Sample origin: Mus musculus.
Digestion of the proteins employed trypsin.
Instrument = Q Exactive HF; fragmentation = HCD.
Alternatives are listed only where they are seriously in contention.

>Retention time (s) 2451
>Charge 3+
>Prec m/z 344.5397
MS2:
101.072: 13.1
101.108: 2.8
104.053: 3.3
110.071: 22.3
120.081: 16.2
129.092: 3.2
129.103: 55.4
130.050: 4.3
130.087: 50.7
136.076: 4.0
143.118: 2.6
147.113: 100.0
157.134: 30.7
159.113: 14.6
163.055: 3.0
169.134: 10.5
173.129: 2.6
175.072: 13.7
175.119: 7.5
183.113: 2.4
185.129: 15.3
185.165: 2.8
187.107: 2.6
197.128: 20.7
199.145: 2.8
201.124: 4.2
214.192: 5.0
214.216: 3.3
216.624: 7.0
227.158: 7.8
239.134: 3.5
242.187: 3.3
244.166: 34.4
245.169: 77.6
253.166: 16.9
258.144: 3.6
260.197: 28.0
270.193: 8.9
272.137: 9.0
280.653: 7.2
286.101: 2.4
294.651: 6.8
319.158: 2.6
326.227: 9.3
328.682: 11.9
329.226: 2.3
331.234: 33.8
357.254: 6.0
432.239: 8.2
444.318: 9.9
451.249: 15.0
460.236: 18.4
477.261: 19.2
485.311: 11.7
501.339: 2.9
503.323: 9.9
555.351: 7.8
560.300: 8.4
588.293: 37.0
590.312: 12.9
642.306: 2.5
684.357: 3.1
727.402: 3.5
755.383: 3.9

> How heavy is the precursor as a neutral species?
Multiplying (m/z − 1.00728) by 3 gives a neutral mass of 1030.597 Da.

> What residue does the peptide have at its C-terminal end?
Lysine, i.e. K.

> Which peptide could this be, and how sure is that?
LRSCQLALK
Conf.: 99%

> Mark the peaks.
101.072  immonium Q
101.108  immonium K
129.103  y1-H2O
130.087  y1-NH3
147.113  y1
242.187  y2-H2O
253.166  b2-NH3
260.197  y2
270.193  b2
294.651  b5++
331.234  y3
432.239  a4
444.318  y4
451.249  y8-NH3++
460.236  b4
555.351  y5-NH3
560.300  a5
588.293  b5
684.357  b6-NH3
755.383  b7-NH3

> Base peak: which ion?
The peak at m/z 147.113 belongs to y1, i.e. the last residue (K), charge 1+.

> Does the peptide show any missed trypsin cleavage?
The enzyme failed to cut after R2, giving a count of 1.